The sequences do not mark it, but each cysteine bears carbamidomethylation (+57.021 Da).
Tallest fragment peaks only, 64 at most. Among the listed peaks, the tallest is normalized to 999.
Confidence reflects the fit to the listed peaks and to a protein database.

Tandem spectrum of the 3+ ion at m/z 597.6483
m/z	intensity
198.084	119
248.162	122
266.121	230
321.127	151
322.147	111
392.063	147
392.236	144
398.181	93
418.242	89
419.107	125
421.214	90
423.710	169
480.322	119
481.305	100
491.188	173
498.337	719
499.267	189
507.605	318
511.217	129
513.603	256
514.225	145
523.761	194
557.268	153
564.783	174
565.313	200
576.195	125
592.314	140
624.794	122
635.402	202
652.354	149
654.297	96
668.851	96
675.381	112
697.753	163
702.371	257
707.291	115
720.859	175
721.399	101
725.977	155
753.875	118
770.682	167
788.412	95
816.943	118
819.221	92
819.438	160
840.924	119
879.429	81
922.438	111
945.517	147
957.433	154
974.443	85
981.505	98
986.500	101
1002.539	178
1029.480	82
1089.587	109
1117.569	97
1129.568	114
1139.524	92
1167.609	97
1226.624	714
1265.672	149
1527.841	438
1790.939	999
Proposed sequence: HQSVLHSGYFHPLLR
Estimated confidence: near certain, 99%
Mods: none | Calculated monoisotopic mass: 1789.9376 Da | Matched intensity: 38% | Bond coverage: 7 of 14 | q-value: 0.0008 | Source protein: Delta-aminolevulinic acid dehydratase (Alad, P10518) | Organism: Mus musculus | Termini: one end was not made by the enzyme
Peaks accounted for:
ion	m/z
b_2	266.121
b_8^2	423.710
y_4-H2O	480.322
y_4-NH3	481.305
y_4	498.337
b_5	565.313
y_5	635.402
b_6	702.371
y_7	945.517
y_8	1002.539
y_9	1089.587
b_10-NH3	1139.524
y_10	1226.624
p	1790.939

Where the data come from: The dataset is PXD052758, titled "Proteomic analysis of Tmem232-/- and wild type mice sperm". Sample source (organism): Mus musculus. The sample: material: sperm from caudal epididymis; time: 8 weeks old; multiplexed genotypes: Tmem232 knockout and wild type. enzyme=trypsin. Instrument | timsTOF Pro. Note that fragments of known charge are reported as if singly charged.